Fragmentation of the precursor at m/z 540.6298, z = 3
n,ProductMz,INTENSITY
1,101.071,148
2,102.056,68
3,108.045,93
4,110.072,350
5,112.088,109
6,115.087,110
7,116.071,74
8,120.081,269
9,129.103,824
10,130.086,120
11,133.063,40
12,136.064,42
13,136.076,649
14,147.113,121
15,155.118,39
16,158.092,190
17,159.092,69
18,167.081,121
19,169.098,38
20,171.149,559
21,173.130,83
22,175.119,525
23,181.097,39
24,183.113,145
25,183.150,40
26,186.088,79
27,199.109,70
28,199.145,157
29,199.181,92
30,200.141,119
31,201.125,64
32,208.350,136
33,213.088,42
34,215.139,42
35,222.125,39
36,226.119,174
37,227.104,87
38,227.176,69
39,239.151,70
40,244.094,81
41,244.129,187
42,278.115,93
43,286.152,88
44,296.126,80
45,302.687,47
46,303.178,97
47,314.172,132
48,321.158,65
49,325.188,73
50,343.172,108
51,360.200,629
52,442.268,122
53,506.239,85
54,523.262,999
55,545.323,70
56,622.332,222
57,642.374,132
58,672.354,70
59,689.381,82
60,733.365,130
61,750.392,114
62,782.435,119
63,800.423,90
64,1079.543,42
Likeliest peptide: VVDKVTLDQVYGGAR
Certainty: very high, 99%
Modifications: none
Formula: C71H118N20O23
Calculated monoisotopic mass: 1618.8679 Da
Precursor error: -0.2 ppm
Intensity explained: 58%
Protein: Citrate synthase, mitochondrial (cit-1, P34085)
Taxon: Neurospora crassa
Measured neutral mass: 1618.868 Da
Fragment assignments:
175.119 y1
303.178 y3
360.200 y4
523.262 y5
622.332 y6
750.392 y7
1079.543 y10
199.145 b2
314.172 b3
442.268 b4
158.092 y1-NH3
286.152 y3-NH3
343.172 y4-NH3
506.239 y5-NH3
733.365 y7-NH3
171.149 a2
173.130 VT-CO internal
183.113 VT-H2O internal
186.088 GGA internal
201.125 VT internal
215.139 TL internal
244.094 DQ internal
244.129 DK internal
278.115 YGG internal
101.071 Q immonium
112.088 R-NH3 immonium
136.076 Y immonium

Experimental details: Species: Neurospora crassa. Sample details: strain: FGSC 2489; genotype: wild type; medium: Vogel's salts, pre-grown on 2% sucrose; treatment: glucomannodextrins; dose: 2 mM; time: 2 minute; extract: IMAC phosphopeptide enrichment. The peptides result from digestion with trypsin. Mass spectrometer used: Q Exactive.